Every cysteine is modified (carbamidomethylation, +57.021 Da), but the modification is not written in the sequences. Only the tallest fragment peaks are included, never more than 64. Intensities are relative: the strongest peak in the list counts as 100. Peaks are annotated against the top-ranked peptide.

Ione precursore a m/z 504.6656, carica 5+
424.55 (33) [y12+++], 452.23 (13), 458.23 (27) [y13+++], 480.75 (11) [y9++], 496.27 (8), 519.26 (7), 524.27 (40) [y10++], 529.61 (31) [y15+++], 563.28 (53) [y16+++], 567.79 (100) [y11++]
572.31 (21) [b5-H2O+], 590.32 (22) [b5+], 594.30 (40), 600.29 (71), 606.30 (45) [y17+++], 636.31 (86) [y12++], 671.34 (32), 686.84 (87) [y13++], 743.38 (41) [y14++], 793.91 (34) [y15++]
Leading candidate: VKFNTLETTLTHSSGPASYGRPR
How sure: 90%
PTMs: none; Chemical formula: C110H175N33O35; Calculated monoisotopic mass: 2518.2928 Da; Backbone bonds with an ion: 10 of 22; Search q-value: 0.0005; Order not fixed by the main ion series: V1-T5, G15-R23

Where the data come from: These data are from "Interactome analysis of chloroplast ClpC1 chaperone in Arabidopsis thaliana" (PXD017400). Taxon: Arabidopsis thaliana. The sample: material: rosette leaf, StrepTactin affinity eluate. Proteins were cut into peptides with trypsin. Analysis was carried out on Q Exactive.